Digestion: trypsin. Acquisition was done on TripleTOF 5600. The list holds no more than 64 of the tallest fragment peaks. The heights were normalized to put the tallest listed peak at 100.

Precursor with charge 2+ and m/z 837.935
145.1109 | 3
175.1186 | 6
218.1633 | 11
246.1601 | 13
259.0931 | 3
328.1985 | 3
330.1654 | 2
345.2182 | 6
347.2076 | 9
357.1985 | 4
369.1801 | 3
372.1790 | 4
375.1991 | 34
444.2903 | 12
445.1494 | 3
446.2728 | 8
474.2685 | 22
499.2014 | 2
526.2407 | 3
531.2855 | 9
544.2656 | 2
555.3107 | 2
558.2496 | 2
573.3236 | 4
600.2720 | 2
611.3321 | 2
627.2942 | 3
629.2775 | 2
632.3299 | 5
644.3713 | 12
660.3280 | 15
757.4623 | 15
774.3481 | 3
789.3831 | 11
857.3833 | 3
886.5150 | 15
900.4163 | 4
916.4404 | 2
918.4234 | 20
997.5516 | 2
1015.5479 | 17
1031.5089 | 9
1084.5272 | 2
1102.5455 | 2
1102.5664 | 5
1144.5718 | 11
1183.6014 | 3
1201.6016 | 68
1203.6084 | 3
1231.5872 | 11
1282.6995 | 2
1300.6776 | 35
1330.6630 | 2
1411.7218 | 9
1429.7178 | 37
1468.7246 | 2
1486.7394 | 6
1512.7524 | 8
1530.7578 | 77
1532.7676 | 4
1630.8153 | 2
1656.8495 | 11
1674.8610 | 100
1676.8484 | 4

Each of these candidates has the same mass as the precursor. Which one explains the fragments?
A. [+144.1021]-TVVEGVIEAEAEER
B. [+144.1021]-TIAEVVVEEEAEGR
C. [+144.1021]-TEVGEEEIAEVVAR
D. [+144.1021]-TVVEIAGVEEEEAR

Answer: C ([+144.1021]-TEVGEEEIAEVVAR).

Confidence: firm, 99%
Peak identities: 145.1109 [whole tag]; 175.1186 [y1]; 218.1633 [a1]; 246.1601 [b1]; 259.0931 [internal-EE]; 328.1985 [y3-NH3]; 345.2182 [y3]; 347.2076 [a2]; 372.1790 [internal-EEI]; 375.1991 [b2]; 444.2903 [y4]; 446.2728 [a3]; 474.2685 [b3]; 531.2855 [b4]; 644.3713 [y6]; 660.3280 [b5]; 757.4623 [y7]; 789.3831 [b6]; 886.5150 [y8]; 900.4163 [b7-H2O]; 918.4234 [b7]; 1015.5479 [y9]; 1031.5089 [b8]; 1084.5272 [b9-H2O]; 1102.5455 [b9]; 1144.5718 [y10]; 1183.6014 [y11-H2O]; 1201.6016 [y11]; 1231.5872 [b10]; 1300.6776 [y12]; 1330.6630 [b11]; 1411.7218 [b12-H2O]; 1429.7178 [b12]; 1674.8610 [precursor]